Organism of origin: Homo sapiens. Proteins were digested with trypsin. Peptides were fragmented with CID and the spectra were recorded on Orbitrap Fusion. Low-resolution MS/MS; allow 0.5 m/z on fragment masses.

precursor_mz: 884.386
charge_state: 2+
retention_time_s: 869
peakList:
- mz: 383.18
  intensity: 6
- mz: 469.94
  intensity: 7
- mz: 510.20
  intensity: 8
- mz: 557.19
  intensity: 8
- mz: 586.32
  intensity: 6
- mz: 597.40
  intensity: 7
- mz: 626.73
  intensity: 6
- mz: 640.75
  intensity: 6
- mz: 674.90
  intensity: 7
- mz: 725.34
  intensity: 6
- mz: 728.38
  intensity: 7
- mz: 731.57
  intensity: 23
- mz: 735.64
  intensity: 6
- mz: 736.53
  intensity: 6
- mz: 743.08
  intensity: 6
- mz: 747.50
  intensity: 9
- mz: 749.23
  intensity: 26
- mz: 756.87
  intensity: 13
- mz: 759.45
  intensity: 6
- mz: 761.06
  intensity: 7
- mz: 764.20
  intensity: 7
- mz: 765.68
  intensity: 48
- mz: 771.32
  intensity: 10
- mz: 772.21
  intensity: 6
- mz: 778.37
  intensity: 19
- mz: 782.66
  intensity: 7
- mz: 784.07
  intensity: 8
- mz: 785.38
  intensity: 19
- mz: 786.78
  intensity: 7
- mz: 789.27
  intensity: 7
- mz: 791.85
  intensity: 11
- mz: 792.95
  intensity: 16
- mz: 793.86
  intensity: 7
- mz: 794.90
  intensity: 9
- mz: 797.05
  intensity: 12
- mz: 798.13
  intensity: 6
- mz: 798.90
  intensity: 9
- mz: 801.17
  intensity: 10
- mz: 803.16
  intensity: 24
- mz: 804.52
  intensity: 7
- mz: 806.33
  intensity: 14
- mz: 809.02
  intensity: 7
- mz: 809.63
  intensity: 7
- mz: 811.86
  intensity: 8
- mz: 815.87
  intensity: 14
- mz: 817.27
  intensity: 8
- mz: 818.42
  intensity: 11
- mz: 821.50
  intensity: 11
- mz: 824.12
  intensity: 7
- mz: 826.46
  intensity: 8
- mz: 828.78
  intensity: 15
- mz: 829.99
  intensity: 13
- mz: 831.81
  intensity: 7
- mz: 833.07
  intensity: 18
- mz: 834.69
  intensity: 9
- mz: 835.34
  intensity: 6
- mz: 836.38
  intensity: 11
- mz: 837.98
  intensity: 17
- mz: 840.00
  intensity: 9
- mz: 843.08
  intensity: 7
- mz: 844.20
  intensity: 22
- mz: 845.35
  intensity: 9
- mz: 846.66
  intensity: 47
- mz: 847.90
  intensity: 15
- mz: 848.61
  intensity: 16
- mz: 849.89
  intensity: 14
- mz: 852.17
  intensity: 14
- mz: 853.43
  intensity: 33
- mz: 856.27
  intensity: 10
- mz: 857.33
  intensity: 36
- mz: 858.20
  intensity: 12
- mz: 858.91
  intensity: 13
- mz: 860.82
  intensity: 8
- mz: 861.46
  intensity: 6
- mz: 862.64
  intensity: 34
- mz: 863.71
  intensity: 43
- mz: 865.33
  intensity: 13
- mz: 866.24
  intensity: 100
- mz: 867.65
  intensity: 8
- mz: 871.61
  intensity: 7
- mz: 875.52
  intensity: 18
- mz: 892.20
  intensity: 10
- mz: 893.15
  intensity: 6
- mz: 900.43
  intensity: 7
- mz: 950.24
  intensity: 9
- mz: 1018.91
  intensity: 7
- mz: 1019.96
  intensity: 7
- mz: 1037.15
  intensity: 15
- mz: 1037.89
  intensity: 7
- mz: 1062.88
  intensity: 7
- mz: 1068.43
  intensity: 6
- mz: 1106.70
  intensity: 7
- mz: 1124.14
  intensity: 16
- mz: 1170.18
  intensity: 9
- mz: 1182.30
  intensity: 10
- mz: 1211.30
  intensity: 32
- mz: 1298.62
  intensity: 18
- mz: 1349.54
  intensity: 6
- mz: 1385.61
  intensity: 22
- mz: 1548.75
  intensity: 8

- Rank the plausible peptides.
  1. (tmt)-NQGGYGGSSSSSSYGSG (prob. 0.99)

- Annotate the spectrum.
  y4+ (383.18) | y5+ (469.94) | y6+ (557.19) | b4+ (586.32) | b5+ (749.23) | a6+ (778.37) | b6-NH3+ (789.27) | b6+ (806.33) | y9+ (818.42) | a7+ (835.34) | b7+ (863.71) | prec-H2O++ (875.52) | b8+ (950.24) | y13+ (1182.30) | b11+ (1211.30) | b12+ (1298.62) | b13+ (1385.61) | b14+ (1548.75)

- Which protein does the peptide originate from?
  Heterogeneous nuclear ribonucleoprotein A1 (HNRNPA1, P09651), residues 353 to 369; the same sequence is also encoded elsewhere (other genes: 1).

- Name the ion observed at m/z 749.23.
  m/z 749.23 is due to b5+, that is, the first 5 residues (NQGGY), charge 1+.

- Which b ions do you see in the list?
  b4, b5, b6, b7, b8, b11, b12, b13 and b14.

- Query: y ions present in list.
  y4, y5, y6, y9 and y13.